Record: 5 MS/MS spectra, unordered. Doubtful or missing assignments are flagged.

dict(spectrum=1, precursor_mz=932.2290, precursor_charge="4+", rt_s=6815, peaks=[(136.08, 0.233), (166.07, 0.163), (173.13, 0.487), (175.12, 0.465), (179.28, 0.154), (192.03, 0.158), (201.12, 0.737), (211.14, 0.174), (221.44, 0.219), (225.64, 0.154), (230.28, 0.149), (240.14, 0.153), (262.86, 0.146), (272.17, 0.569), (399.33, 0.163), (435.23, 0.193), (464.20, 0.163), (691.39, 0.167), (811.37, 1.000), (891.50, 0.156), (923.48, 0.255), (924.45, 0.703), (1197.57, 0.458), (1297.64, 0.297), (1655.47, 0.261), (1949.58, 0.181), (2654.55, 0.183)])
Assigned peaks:
811.37  y6
201.12  b2
924.45  y7
272.17  y2
173.13  a2
175.12  y1
1197.57  y9
136.08  imm(Y)
435.23  y3
240.14  internal AAP
Call: TVAAPSVFIFPPSDEQLKSGTASVVC[Carbamidomethyl]LLNN[Deamidated]FYPR (less likely, 30%) / TVAAPSVFIFPPSDEQLKSGTASVVC[Carbamidomethyl]LLN[Deamidated]NFYPR (less likely, 30%)

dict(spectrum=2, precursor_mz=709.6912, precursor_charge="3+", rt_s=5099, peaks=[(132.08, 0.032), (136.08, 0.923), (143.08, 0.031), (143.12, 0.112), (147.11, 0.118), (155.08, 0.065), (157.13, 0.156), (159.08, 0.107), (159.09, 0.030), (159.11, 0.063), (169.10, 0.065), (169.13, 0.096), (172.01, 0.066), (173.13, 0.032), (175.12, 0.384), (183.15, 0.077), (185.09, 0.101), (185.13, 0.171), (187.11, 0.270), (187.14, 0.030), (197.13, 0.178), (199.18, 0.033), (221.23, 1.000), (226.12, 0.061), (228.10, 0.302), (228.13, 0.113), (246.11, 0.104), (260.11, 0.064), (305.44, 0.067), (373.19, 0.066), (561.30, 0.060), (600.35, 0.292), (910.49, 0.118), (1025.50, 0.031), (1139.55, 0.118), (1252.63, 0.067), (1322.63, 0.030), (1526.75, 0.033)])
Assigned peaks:
136.08  imm(Y)
228.10  b3-H2O
600.35  y5
147.11  y1
910.49  y7
1139.55  y9
246.11  b3
1252.63  y10
373.19  internal VC[Carbamidomethyl]L
1025.50  y8
Call: SGTASVVC[Carbamidomethyl]LLNN[Deamidated]FYPREAK (highly likely, 85%)
PTMs: carbamidomethylation on C8 and deamidation on N12 | Precursor mass error: +2.4 ppm | Share of listed intensity explained: 38% | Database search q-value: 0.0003

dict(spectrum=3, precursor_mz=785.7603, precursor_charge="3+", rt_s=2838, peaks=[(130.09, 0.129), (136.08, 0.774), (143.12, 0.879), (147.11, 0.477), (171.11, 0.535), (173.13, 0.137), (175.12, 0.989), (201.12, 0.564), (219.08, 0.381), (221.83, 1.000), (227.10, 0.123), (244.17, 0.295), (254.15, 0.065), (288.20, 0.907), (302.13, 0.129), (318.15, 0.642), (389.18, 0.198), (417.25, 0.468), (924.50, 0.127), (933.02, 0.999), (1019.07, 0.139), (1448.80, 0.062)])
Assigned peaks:
933.02  y16 2+
175.12  y1
288.20  y2
143.12  a2
318.15  b3
171.11  b2
417.25  y3
219.08  internal M[Oxidation]A
389.18  b4
1019.07  y18 2+
924.50  y16-NH3 2+
254.15  b3-CH4SO
Call: GLM[Oxidation]ATPAKLNRQNQIAVDEIR isolated at M+1 (highly likely, 90%)
PTMs: oxidation on M3 | Share of listed intensity explained: 63% | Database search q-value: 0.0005

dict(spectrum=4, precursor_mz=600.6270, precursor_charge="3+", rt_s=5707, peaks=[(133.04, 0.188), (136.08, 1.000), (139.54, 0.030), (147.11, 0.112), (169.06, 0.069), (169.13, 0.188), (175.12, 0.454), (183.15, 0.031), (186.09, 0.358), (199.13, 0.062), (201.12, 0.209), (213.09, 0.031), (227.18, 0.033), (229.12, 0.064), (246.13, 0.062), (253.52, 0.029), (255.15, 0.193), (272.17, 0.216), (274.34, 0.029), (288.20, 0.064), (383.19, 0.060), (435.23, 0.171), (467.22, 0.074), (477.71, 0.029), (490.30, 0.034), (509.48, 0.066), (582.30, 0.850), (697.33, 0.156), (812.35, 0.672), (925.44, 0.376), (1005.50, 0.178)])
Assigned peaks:
136.08  imm(Y)
582.30  y4
812.35  y6
175.12  y1
925.44  y7
272.17  y2
201.12  internal LN[Deamidated]-CO
255.15  y2-NH3
133.04  imm(C(cam))
435.23  y3
697.33  y5
229.12  internal LN[Deamidated]
227.18  internal LL
Call: SGTASVVC[Carbamidomethyl]LLN[Deamidated]N[Deamidated]FYPR (highly likely, 90%)
PTMs: carbamidomethylation on C8, deamidation on N11 and deamidation on N12 | Precursor mass error: +1.8 ppm | Share of listed intensity explained: 75% | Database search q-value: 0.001

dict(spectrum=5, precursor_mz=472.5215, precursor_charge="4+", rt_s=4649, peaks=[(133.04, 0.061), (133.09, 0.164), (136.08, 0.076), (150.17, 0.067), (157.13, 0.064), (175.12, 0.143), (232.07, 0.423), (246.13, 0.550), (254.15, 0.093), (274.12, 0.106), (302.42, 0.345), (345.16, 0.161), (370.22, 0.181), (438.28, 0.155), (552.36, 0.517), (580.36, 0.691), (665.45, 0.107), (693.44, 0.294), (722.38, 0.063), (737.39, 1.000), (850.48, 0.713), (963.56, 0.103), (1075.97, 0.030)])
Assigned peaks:
737.39  y6
850.48  y7
580.36  b6
246.13  internal C[Carbamidomethyl]I-CO
552.36  a6
232.07  internal AC[Carbamidomethyl]
693.44  b7
370.22  b4
345.16  internal LAC[Carbamidomethyl]
665.45  a7
274.12  internal C[Carbamidomethyl]I
963.56  y8
254.15  internal VGP
133.04  imm(C(cam))
Call: GRVGPLLAC[Carbamidomethyl]IIGTQ[Deamidated]FRK (highly likely, 85%)
PTMs: carbamidomethylation on C9 and deamidation on Q14 | Precursor mass error: +0.5 ppm | Share of listed intensity explained: 82% | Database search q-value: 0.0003

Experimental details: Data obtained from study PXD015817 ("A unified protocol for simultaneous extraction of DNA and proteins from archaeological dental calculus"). The origin of the sample is Homo sapiens. Digestion enzyme: trypsin. Instrument of acquisition: Q Exactive.